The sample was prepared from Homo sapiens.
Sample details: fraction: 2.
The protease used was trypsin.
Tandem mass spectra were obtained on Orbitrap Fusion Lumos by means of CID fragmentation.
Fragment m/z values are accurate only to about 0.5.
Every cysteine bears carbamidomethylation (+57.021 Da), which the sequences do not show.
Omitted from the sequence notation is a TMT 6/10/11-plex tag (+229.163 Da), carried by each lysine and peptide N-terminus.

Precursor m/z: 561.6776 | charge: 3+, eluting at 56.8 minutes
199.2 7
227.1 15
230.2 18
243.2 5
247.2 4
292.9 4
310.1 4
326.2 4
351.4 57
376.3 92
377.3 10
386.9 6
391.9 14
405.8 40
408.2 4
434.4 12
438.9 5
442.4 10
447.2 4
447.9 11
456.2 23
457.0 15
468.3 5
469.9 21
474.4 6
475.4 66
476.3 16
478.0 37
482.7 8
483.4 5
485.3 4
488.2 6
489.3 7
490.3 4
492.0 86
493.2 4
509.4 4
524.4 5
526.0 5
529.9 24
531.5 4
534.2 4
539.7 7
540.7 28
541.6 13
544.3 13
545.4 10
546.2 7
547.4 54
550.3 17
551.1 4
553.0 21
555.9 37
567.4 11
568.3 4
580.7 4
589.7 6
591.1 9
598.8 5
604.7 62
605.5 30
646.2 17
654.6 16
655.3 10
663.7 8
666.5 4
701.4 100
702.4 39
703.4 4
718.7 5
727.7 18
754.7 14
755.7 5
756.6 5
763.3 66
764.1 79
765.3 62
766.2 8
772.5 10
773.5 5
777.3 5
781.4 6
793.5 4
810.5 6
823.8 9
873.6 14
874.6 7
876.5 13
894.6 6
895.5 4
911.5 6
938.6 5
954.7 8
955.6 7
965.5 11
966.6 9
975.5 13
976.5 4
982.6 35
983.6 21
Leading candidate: VRVPETAPEVK (firm)
Elemental formula: C70[13C]8H133N17[15N]2O21 | Monoisotopic mass: 1682.0133 Da | Share of listed intensity explained: 47% | Bond coverage: 8 of 10 | Organism: Homo sapiens | Neutral mass: 1682.011 Da
Peak identities:
ion	m/z
y4++	351.4
y1	376.3
y1 13C	377.3
y5++	386.9
b5++	405.8
b6++	456.2
y2	475.4
y2 13C	476.3
b2	485.3
b7++	492.0
b8++	540.7
y8++	550.3
p-H2O+++	555.9
b9++	604.7
b10++	654.6
y4	701.4
y4 13C	702.4
y5	772.5
y5 13C	773.5
b5	810.5
y6	873.6
y6 13C	874.6
b6	911.5
b7	982.6
b7 13C	983.6